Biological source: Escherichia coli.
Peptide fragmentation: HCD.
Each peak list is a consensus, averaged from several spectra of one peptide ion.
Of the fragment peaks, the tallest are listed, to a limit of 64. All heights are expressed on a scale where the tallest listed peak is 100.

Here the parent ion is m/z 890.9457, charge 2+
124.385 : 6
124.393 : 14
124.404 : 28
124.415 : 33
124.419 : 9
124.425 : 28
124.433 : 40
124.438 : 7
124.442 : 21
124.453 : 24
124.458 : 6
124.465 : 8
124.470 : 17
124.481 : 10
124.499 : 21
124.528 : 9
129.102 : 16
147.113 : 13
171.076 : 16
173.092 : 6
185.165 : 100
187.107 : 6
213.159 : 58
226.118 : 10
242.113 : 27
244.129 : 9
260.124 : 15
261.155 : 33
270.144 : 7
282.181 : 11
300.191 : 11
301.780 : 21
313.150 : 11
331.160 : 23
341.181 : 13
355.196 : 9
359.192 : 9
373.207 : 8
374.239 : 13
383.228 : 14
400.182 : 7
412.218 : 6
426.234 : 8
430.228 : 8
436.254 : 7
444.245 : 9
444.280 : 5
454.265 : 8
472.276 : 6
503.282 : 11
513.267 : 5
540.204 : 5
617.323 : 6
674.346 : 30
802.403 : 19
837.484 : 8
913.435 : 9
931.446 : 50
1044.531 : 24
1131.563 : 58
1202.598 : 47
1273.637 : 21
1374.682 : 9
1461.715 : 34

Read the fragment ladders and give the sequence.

The precursor at m/z 890.9457, charge 2+, has a neutral mass of 1779.877 Da.

The y series goes from the C-terminus, and its starting value is water plus a proton (19.018):
y1 147.113: +128.095 = K
y2 261.155: +114.042 = N
y3 374.239: +113.084 = L/I
y4 503.282: +129.043 = E
y5 617.323: +114.041 = N
y6 674.346: +57.023 = G
y7 802.403: +128.057 = Q
y8 931.446: +129.043 = E
y9 1044.531: +113.085 = L/I
y10 1131.563: +87.032 = S
y11 1202.598: +71.035 = A
y12 1273.637: +71.039 = A
Between the last y ion and the whole peptide (MH+): 507.25 = residues left unassigned

Partial sequence: [gap 507.25]AASLEQGNELNK. Read L as L or I.

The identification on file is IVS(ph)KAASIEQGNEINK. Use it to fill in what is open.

Gap 507.25 -> IVS(ph)K (507.246)
Its calculated mass is 1779.877 Da, and the precursor gives 1779.877.

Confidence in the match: 99%
Peak labels: 185.165 -> a2, 1131.563 -> y10, 213.159 -> b2, 931.446 -> y8, 1202.598 -> y11, 261.155 -> y2, 674.346 -> y6, 1044.531 -> y9, 1273.637 -> y12, 802.403 -> y7, 129.102 -> y1-H2O, 147.113 -> y1, 374.239 -> y3, 503.282 -> y4, 282.181 -> b3-H3PO4, 913.435 -> y8-H2O, 244.129 -> y2-NH3, 617.323 -> y5